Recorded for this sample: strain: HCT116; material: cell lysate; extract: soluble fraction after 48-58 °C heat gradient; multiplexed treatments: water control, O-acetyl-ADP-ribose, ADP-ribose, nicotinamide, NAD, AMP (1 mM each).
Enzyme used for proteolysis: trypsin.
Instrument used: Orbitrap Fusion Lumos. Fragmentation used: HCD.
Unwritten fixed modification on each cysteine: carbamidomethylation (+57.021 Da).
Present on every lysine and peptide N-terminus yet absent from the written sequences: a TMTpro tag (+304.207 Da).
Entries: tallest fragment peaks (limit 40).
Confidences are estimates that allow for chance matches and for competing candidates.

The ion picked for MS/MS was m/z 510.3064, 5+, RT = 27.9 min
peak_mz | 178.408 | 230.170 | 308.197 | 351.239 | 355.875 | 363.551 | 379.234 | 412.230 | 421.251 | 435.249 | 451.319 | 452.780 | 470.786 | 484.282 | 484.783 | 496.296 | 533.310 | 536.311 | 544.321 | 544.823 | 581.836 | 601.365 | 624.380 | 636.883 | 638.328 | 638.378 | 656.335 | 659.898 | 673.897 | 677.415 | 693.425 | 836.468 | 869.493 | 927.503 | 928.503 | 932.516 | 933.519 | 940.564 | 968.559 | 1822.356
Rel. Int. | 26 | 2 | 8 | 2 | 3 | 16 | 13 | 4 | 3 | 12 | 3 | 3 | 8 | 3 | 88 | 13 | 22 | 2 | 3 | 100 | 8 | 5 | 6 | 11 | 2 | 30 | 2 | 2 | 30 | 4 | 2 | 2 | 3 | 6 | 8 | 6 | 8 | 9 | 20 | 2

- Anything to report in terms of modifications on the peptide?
  No.

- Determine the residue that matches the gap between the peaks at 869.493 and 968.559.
  A gap of 99.066 fits valine (V), residue mass 99.068.

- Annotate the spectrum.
  544.823 (y7²⁺), 484.783 (b6²⁺), 638.378 (b9²⁺), 673.897 (b10²⁺), 533.310 (b7²⁺), 968.559 (b6), 363.551 (y7³⁺), 496.296 (y6²⁺), 379.234 (internal PPLA), 435.249 (b5²⁺), 636.883 (y9²⁺), 940.564 (a6), 581.836 (b8²⁺), 308.197 (internal PPL), 601.365 (y8²⁺), 677.415 (y3), 412.230 (internal PSAR), 355.875 (b7³⁺), 452.780 (y5²⁺), 869.493 (b5), 451.319 (y1), 638.328 (internal PSARPE), 693.425 (y10²⁺), 536.311 (y7-NH3²⁺)

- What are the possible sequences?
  {"RHEAAVPPLAIPSARPEK": "99%"}

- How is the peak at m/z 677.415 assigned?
  The peak at m/z 677.415 is y3: the last 3 residues (PEK), charge 1+.

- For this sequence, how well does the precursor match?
  m/z (calc) = 510.3061; error = +0.5 ppm.

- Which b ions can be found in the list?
  b5, b6, b7, b8, b9 and b10.